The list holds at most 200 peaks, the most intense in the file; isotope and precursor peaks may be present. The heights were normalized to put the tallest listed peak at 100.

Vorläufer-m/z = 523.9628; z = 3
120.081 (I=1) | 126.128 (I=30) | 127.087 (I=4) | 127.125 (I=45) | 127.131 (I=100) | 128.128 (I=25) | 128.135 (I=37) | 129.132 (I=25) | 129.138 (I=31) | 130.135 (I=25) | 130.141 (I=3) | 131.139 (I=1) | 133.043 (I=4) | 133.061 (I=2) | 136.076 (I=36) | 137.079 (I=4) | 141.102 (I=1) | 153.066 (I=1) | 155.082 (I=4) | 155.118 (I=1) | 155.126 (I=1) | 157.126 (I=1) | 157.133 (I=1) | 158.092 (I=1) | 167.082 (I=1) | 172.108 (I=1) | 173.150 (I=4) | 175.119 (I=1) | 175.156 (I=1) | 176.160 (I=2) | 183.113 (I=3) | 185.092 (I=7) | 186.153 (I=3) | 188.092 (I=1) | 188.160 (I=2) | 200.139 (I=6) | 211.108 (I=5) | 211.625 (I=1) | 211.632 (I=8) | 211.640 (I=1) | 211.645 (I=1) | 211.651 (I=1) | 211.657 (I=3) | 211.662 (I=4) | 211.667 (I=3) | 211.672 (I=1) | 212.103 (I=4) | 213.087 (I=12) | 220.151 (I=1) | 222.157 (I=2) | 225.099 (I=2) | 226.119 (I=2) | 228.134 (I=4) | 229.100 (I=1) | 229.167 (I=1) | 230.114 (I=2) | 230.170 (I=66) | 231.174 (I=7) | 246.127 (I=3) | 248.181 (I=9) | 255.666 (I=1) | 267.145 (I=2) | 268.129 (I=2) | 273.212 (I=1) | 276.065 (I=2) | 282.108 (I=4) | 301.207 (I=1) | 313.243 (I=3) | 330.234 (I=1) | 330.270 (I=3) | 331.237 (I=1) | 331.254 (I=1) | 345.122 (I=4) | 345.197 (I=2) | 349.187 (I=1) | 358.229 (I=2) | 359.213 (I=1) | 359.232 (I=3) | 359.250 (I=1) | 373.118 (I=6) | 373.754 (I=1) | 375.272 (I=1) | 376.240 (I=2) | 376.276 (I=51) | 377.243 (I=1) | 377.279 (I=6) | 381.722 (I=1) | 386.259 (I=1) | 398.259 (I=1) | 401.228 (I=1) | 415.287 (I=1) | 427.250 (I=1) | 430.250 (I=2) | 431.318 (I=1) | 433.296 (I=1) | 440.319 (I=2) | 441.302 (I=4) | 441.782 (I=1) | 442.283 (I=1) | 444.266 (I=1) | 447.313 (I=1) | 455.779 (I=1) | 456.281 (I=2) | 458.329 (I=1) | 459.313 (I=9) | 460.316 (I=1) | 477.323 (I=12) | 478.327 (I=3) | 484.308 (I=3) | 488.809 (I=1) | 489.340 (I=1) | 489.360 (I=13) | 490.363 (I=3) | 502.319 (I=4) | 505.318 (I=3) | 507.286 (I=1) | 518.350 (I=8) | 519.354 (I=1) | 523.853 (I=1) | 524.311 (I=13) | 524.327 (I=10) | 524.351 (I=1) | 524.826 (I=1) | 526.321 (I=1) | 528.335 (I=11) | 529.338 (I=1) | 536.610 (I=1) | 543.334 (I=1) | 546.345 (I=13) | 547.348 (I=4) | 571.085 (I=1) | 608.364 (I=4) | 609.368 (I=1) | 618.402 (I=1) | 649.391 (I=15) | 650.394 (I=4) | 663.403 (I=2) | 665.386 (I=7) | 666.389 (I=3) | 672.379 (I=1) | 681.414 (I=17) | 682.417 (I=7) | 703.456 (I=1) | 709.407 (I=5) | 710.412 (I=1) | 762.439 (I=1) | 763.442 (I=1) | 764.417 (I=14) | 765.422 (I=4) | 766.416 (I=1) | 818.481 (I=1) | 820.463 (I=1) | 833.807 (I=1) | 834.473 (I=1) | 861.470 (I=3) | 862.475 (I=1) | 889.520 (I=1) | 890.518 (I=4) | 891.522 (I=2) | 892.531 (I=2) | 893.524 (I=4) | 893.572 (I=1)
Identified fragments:
tag reporter 126.128
tag reporter 127.125
tag reporter 127.131
tag reporter 128.128
tag reporter 128.135
tag reporter 129.132
tag reporter 129.138
tag reporter 130.135
tag reporter 130.141
tag reporter 131.139
immonium C(cam) 133.043
immonium Y 136.076
immonium Y iso1 137.079
intact tag 230.170
intact tag iso1 231.174
a1 330.270
y1-NH3 359.250
internal PDC[Carbamidomethyl] 373.118
y1 376.276
y1 iso1 377.279
a2 431.318
b2-H2O 441.302
b2-NH3 442.283
b2 459.313
b2 iso1 460.316
y2 489.360
y2 iso1 490.363
a3 518.350
a3 iso1 519.354
b3-H2O 528.335
b3-H2O iso1 529.338
b3 546.345
b3 iso1 547.348
y3 649.391
y3 iso1 650.394
a4 681.414
a4 iso1 682.417
b4 709.407
b4 iso1 710.412
y4 764.417
y4 iso1 765.422
y5 861.470
y5 iso1 862.475
Candidate: K[TMT6plex]TSYPDC[Carbamidomethyl]IK[TMT6plex]
Certainty: probable
Elemental formula: C64[13C]8H118N14[15N]2O20S
Precursor mass error: +1.8 ppm
Matched intensity: 71%
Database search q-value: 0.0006
Neutral mass: 1568.867 Da

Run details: Derived from Mus musculus. Recorded for this sample: material: liver. The proteins were cleaved with trypsin. The instrument was Q Exactive HF.